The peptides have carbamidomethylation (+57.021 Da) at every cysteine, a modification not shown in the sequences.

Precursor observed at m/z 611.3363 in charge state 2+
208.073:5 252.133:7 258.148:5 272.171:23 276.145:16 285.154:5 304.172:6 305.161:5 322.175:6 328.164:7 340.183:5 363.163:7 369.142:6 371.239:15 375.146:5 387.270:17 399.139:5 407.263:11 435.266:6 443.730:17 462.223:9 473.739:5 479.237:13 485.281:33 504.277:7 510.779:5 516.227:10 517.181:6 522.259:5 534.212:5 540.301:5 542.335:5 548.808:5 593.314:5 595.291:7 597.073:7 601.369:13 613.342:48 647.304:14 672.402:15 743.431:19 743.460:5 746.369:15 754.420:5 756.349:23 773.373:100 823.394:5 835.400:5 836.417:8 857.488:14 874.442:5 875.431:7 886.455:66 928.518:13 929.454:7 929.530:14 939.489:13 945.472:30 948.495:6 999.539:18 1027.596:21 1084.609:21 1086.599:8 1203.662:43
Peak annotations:
387.270 y3
601.369 y5
672.402 y6
743.431 y7
857.488 y8
928.518 y9
1027.596 y10
1084.609 y11
479.237 b5
835.400 b9
948.495 b10
485.281 y4-NH3
276.145 b3-H2O
285.154 internal VAN
328.164 internal ANAA
Rank 1: HGVANAAVDLVR
P(correct): 0.99
Modified residues: none
Calculated monoisotopic mass: 1220.6626 Da
Intensity explained: 25%
Bond coverage: 9 of 11
From protein: Tyrosine recombinase XerC (xerC, A0A0H3C5N6)
Organism: Caulobacter vibrioides
Residues the ladder does not order: V8-D9, V11-R12

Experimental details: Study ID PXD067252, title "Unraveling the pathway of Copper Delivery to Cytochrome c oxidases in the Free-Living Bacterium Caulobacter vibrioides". The material is from Caulobacter vibrioides NA1000. Sample conditions: strain: NA1000; material: whole cells. Protein digestion was performed with trypsin. Instrument | timsTOF Pro.